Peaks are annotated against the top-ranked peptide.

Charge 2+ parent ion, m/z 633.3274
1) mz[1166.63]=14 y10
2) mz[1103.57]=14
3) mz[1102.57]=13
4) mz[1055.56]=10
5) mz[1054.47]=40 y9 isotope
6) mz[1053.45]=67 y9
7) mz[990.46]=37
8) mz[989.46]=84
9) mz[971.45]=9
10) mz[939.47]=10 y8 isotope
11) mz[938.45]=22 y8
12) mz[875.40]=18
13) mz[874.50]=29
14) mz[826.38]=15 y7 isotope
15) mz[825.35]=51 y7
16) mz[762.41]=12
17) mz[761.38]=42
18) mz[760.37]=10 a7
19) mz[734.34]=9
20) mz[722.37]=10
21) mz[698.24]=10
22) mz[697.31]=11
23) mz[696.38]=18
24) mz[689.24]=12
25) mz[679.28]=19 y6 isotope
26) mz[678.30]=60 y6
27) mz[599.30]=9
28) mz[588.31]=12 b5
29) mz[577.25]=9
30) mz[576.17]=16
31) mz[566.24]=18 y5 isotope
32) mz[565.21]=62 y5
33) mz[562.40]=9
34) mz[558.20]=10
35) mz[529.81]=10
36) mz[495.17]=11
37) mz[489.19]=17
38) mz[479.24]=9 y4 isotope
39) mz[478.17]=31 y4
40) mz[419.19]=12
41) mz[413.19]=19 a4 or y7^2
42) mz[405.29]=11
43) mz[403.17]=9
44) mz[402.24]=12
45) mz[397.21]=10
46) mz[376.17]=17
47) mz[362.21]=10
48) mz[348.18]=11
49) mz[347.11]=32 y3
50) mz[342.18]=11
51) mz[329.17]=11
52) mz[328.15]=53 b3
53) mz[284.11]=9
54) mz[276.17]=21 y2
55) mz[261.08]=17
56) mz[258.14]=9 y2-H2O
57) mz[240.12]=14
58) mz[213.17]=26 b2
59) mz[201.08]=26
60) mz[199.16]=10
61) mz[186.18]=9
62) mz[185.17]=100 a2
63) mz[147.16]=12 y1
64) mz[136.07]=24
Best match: VLDLM[Oxidation]LSMAEK
Confidence: confident, 99%
Also possible: none
PTMs: oxidation on M5
Chemical formula: C54H96N12O18S2
Calculated mass: 1264.6407 Da
Matched intensity: 52%
Bond coverage: 10 of 10
Protein match: Glyceraldehyde-3-phosphate dehydrogenase (Tery_2881, Q110M1)
Residues: 327-337
Taxon: Trichodesmium erythraeum
Neutral mass: 1264.640 Da

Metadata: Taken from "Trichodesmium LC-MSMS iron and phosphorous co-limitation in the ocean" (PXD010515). Species sampled: Trichodesmium erythraeum IMS101. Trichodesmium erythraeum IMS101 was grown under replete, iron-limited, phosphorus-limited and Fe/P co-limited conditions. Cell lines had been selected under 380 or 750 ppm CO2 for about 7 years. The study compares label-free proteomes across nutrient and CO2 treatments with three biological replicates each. Sample conditions: strain: IMS101. Enzyme used for proteolysis: trypsin. These spectra were measured on Orbitrap Fusion. Low-resolution MS/MS; allow 0.5 m/z on fragment masses.